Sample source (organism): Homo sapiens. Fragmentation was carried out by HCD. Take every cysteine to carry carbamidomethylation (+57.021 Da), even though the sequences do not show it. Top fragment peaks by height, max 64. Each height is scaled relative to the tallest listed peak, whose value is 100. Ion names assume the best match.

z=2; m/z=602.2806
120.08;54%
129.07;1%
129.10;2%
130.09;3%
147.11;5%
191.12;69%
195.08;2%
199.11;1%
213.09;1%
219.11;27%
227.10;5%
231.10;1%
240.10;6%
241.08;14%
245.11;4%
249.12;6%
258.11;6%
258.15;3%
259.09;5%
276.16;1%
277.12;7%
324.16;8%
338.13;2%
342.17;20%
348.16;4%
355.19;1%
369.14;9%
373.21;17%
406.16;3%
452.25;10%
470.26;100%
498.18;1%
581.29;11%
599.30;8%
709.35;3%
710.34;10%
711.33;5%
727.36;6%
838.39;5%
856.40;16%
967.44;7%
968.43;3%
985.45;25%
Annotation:
147.11: y(1)
276.16: y(2)
373.21: y(3)
470.26: y(4)
599.30: y(5)
727.36: y(6)
856.40: y(7)
985.45: y(8)
219.11: b(2)
348.16: b(3)
129.10: y(1)-H2O
130.09: y(1)-NH3
258.15: y(2)-H2O
452.25: y(4)-H2O
581.29: y(5)-H2O
709.35: y(6)-H2O
710.34: y(6)-NH3
967.44: y(8)-H2O
191.12: a(2)
199.11: EP-CO internal
227.10: EP internal
231.10: EE-CO internal
240.10: EQ-H2O internal
241.08: EE-H2O internal
249.12: FE-CO internal
258.11: EQ internal
259.09: EE internal
277.12: FE internal
324.16: EPP internal
406.16: FEE internal
120.08: imm(F)
Assignment: AFEEQEPPEK, probability 0.99
Formula: C53H78N12O20; Monoisotopic mass: 1202.5455 Da; Backbone bonds with an ion: 8 of 9; Organism: Homo sapiens; Observed mass: 1202.547 Da